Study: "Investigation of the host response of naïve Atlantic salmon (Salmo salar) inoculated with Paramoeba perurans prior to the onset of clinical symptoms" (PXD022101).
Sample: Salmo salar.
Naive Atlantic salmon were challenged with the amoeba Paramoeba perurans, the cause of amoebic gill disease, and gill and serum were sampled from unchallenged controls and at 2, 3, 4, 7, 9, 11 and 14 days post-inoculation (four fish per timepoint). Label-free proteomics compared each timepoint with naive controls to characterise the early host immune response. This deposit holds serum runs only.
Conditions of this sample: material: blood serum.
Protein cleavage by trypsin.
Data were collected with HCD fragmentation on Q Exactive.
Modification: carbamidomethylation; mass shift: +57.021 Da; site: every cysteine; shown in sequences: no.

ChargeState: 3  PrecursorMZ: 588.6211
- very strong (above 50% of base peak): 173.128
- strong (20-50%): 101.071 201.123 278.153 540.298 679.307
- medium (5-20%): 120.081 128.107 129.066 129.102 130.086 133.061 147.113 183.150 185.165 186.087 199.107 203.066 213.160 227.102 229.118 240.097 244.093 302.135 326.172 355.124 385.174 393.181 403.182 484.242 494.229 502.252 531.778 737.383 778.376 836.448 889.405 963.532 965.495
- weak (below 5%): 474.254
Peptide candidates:
- TVSDVLDQQVGQTDMK (0.99)
Chemical formula: C72H122N20O29S
Calculated monoisotopic mass: 1762.8407 Da
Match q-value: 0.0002
From protein: Apolipoprotein B-100 isoform X1 (apobb.1, A0A1S3M8X5)
Taxon: Salmo salar
Assignments: {"147.11": "y1 +K", "278.15": "y2 +M", "393.18": "y3 +D", "494.23": "y4 +T", "679.31": "y6 +GQ", "778.38": "y7 +V", "201.12": "b2 +TV", "403.18": "b4 +SD", "502.25": "b5 +V", "129.10": "y1-H2O", "130.09": "y1-NH3", "889.41": "y8-NH3", "385.17": "b4-H2O", "484.24": "b5-H2O", "173.13": "a2", "474.25": "a5", "185.17": "int(VL-CO)", "186.09": "int(GQ)", "203.07": "int(SD)", "213.16": "int(VL)", "229.12": "int(LD)", "244.09": "int(DQ)", "302.14": "int(VSD)", "101.07": "imm Q"}